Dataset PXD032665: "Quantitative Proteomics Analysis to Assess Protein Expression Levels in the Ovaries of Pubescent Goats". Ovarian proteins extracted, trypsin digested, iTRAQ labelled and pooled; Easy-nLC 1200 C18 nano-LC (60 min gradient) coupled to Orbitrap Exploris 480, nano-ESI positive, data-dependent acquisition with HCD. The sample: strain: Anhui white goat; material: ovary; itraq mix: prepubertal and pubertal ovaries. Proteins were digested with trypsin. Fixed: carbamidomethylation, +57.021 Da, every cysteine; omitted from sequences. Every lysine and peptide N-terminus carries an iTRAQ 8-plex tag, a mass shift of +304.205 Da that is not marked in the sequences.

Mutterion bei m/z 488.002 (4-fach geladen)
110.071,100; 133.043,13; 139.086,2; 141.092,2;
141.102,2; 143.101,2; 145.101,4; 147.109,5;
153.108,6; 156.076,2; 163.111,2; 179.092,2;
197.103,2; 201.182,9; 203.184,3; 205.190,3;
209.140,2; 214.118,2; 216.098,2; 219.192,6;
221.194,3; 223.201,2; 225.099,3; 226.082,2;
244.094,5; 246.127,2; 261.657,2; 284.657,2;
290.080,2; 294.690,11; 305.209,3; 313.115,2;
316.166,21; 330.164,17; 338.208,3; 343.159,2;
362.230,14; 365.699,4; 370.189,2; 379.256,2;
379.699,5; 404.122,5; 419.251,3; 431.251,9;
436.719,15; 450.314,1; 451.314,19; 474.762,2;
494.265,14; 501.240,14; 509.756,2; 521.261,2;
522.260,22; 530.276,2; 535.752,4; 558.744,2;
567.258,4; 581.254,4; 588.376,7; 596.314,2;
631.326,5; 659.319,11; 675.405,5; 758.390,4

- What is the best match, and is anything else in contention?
    GCHVNECLSHK (prob. 0.99)

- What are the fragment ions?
  imm(H) = 110.071; imm(C(cam)) = 133.043; int. SH-CO = 197.103; int. VN = 214.118; int. NE-CO = 216.098; int. SH = 225.099; int. NE-H2O = 226.082; int. NE = 244.094; int. EC = 290.080; y2 2+ = 294.690; tag ion = 305.209; b3 2+ = 330.164; y3 2+ = 338.208; int. VNE = 343.159; b1 = 362.230; b4 2+ = 379.699; int. NEC = 404.122; b5 2+ = 436.719; y1 = 451.314; y5 2+ = 474.762; a2 = 494.265; b6 2+ = 501.240; b2 = 522.260; y6-H2O 2+ = 530.276; b7 2+ = 581.254; y2 = 588.376; y7 2+ = 596.314; a3 = 631.326; b3 = 659.319; y3 = 675.405; b4 = 758.390

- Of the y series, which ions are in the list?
  y1, y2, y3, y5 and y7.